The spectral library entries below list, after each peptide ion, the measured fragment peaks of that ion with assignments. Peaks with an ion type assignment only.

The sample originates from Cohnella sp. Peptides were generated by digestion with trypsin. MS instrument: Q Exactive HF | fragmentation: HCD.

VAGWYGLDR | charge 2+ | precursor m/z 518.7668
136.076; 305 "immonium Y",
143.118; 808 "a2",
159.093; 384 "immonium W",
171.113; 601 "b2",
175.120; 513 "y1",
216.114; 199 "GW-CO internal",
228.135; 208 "b3",
244.109; 144 "GW internal",
460.254; 590 "y4",
623.316; 908 "y5",
809.397; 142 "y6",
866.419; 999 "y7",
937.453; 484 "y8"
How sure: 0.99

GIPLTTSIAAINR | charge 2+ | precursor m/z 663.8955
143.118; 254 "a2",
175.119; 217 "y1",
268.165; 353 "b3",
312.191; 259 "PLT internal",
544.320; 481 "y5",
569.833; 451 "y11-H2O++",
578.838; 871 "y11++",
657.403; 232 "y6",
744.438; 411 "y7",
845.483; 544 "y8",
946.531; 999 "y9",
1059.611; 201 "y10",
1156.664; 213 "y11"
How sure: 0.99